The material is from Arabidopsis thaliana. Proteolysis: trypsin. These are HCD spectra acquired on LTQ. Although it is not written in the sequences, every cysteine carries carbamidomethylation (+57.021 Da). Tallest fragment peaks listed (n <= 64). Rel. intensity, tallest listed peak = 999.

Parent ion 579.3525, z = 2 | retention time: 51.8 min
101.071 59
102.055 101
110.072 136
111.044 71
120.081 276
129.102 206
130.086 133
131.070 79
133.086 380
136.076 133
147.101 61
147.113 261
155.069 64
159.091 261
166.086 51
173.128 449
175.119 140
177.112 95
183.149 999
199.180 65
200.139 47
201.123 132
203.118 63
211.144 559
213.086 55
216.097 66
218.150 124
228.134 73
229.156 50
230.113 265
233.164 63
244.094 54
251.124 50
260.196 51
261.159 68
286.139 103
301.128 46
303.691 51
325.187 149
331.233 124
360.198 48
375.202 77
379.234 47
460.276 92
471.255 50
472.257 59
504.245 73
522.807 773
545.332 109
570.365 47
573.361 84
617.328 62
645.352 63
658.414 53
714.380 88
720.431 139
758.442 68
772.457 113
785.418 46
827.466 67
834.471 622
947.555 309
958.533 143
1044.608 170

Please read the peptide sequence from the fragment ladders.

The precursor's neutral mass is 1156.690 Da, given m/z 579.3525 and charge 2+.

Start at 19.018 (water plus a proton) and follow the y series from the C-terminus:
y1 147.113: +128.095 = K
y2 218.150: +71.037 = A
y3 331.233: +113.083 = L/I
y4 460.276: +129.043 = E
y5 573.361: +113.085 = L/I
y6 720.431: +147.070 = F
y7 834.471: +114.040 = N
y8 947.555: +113.084 = L/I
y9 1044.608: +97.053 = P
Subtract the last y ion from the whole peptide (MH+): 113.09 = L/I

b ions, from the N-terminus, starting at a proton (1.007):
b2 211.144: +210.137 = maybe L/I + P; order not shown
b? 827.466: +616.322 = a gap of unknown composition
Difference between MH+ less water and the last b ion: 312.22 = a gap consistent with R + R

The sequence assigned to this spectrum is IPINFLELAK, and its computed mass is 1156.686 Da. These steps cannot tell L from I.

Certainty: very strong
Fragment matches: 102.06 -> immonium E, 120.08 -> immonium F, 129.10 -> y1-H2O, 130.09 -> y1-NH3, 147.11 -> y1, 183.15 -> a2, 200.14 -> y2-H2O, 201.12 -> y2-NH3, 211.14 -> b2, 218.15 -> y2, 228.13 -> internal IN, 233.16 -> internal FL-CO, 261.16 -> internal FL, 325.19 -> internal PIN, 331.23 -> y3, 375.20 -> internal INF, 460.28 -> y4, 472.26 -> internal PINF, 504.25 -> internal NFLE, 522.81 -> y9++, 573.36 -> y5, 714.38 -> internal PINFLE, 720.43 -> y6, 827.47 -> b7, 834.47 -> y7, 947.56 -> y8, 1044.61 -> y9